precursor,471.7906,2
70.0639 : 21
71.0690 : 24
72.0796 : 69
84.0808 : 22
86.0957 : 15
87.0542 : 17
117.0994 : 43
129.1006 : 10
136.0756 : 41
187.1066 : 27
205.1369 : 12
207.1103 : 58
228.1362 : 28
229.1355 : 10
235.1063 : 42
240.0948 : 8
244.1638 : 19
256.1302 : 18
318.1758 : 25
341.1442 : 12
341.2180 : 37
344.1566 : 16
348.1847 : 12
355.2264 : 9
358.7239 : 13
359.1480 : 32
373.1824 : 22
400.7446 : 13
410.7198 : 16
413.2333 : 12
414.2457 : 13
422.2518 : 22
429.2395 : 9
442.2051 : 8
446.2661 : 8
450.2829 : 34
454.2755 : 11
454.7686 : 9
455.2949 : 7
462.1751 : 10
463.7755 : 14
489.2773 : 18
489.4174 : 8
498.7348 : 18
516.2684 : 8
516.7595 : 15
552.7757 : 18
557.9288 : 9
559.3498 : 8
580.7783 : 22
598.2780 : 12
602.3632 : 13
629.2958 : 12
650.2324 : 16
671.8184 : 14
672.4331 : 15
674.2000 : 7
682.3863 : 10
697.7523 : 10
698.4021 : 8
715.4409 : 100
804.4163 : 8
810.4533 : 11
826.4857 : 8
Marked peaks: y3 +NGK (318.1758), y4 +K(carb) (489.2773), y5 +I (602.3632), y6 +L (715.4409), y7 2+ +Q (422.2518), b2 +VQ (228.1362), b3 +L (341.2180), y1-H2O (129.1006), y2-NH3 (187.1066), y7-NH3 (826.4857), immonium V (72.0796), immonium K-NH3 (84.0808), immonium L/I (86.0957), immonium N (87.0542)
Top candidate: VQLIK(carb)NGK, probability 75%; alternatively VQLIKNGK(carb), probability 15%
The site of the modification is ambiguous.
Protein match: Small ribosomal subunit protein uS12 (rps12, I3R1G7) | Protein positions: 70-77 | Taxon: Haloferax mediterranei

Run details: Material from Haloferax mediterranei ATCC 33500 was analysed. The sample: strain: R-4 (ATCC 33500); material: membrane fraction (detergent micelles); genotype: wild type; treatment: anaerobic with 50 mM nitrate (denitrifying); time: 6 days anaerobic incubation; medium: 20% salt water with 0.5% yeast extract; extract: Triton X-100 solubilised membrane proteins; method: reversed-phase peptide LC, positive ESI QTOF, Auto MS/MS. Protein cleavage by trypsin. Ions fragmented via CID.